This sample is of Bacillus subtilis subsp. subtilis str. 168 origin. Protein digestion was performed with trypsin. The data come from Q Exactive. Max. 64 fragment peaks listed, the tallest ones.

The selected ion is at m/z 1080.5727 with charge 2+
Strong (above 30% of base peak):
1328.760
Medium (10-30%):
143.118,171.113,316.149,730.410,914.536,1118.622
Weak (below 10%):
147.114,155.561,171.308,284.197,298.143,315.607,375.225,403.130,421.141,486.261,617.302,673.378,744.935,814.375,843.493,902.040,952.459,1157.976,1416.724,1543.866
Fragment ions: y1+ +K at 147.114; y3+ +EV at 375.225; y6+ +NAL at 673.378; y7+ +G at 730.410; y8+ +I at 843.493; y9+ +A at 914.536; y11+ +GF at 1118.622; y13+ +PL at 1328.760; y15+ +SQ at 1543.866; b2+ +AV at 171.113; b3+ +I at 284.197; b5+ +SD at 486.261; b6+ +M at 617.302; b8-H2O+ at 814.375; a2+ at 143.118; int ISD-H2O at 298.143; int ISD at 316.149; int SDMS at 421.141
Best hit: AVISDMSQPLGFAIGNALEVK 0.99
Modifications: none
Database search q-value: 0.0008
Source protein: Pyrimidine-nucleoside phosphorylase (pdp, P39142)
Residues: 234-254
Neutral mass: 2159.131 Da
Specificity: one end was not made by the enzyme
Order taken from the database: A1-V2, S4-D5, S7-Q8, P9-L10, G11-F12, N16-L18, E19-V20